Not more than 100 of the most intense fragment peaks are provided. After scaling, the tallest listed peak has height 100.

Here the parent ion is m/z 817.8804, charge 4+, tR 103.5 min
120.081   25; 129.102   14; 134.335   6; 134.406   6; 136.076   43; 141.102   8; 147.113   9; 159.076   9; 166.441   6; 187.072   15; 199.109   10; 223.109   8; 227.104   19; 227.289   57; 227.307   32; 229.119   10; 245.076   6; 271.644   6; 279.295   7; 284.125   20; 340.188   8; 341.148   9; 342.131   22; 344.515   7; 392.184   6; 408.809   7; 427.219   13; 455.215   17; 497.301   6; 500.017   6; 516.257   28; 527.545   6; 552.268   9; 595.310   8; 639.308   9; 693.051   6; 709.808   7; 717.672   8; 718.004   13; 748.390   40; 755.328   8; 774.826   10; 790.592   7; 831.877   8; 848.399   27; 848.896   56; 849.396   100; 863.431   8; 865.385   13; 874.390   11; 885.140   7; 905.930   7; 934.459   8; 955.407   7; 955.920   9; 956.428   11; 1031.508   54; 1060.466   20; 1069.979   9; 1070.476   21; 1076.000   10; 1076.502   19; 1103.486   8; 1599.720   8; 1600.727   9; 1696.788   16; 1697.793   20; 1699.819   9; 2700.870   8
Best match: HSYSEN[Deamidated]DLLKDDEISYIDVPADPLEFDK
Conf.: 75%
Not ruled out: n/a
Precursor neutral mass: 3267.492 Da
Peaks accounted for:
- 1031.508: y9
- 136.076: imm(Y)
- 748.390: y6
- 516.257: y9^2
- 120.081: imm(F)
- 1070.476: b18^2 isotope
- 284.125: int. PAD
- 1060.466: b9
- 455.215: int. DPLE
- 129.102: y1-H2O
- 865.385: b15-H2O^2
- 956.428: b16^2 isotope
- 874.390: b15^2
- 1069.979: b18^2
- 147.113: y1
- 955.920: b16^2
- 934.459: y8
- 340.188: int. PLE
- 709.808: b12^2
- 392.184: y3-NH3

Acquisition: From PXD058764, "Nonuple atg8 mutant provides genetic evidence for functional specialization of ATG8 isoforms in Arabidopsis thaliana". Derived from Arabidopsis thaliana. Experimental condition: strain: Col-0; material: seedlings, 7-day-old; extract: streptavidin pull-down of biotinylated proteins, on-bead trypsin digest. Enzyme used for proteolysis: trypsin. Tandem mass spectra were obtained on Orbitrap Exploris 480 by means of HCD fragmentation.